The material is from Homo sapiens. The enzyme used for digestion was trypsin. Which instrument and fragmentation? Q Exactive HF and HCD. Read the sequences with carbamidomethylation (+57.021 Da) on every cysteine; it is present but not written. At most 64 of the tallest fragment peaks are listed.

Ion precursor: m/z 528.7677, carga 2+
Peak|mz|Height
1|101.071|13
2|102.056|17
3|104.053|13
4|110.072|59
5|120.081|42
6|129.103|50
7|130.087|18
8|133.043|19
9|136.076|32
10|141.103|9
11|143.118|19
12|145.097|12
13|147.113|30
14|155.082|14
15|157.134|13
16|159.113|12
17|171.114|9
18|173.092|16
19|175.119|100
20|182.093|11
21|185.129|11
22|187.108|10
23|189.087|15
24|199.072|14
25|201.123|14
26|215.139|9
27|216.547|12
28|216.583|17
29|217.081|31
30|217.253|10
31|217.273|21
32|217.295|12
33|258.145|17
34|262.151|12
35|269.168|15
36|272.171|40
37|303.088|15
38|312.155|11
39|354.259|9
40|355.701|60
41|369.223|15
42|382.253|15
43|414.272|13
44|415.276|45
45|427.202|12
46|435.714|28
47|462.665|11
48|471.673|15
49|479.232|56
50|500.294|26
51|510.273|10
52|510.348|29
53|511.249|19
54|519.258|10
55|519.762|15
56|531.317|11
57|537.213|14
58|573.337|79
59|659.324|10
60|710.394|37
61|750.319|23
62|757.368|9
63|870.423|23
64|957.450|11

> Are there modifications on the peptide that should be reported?
Nope.

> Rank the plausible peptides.
VSCHGLLDR
Estimated confidence: confident, 99%

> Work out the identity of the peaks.
175.12 -> y1 +R, 573.34 -> y5, 710.39 -> y6 +H, 355.70 -> y6^2, 870.42 -> y7 +C, 435.71 -> y7^2, 957.45 -> y8 +S, 479.23 -> y8^2, 187.11 -> b2 +VS, 427.20 -> y7-NH3^2, 159.11 -> a2, 519.76 -> parent-H2O^2, 110.07 -> H immonium, 133.04 -> C(cam) immonium

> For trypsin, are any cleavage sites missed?
Missed cleavages: none.

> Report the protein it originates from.
Copine-6 (CPNE6, O95741), residues 26 to 34.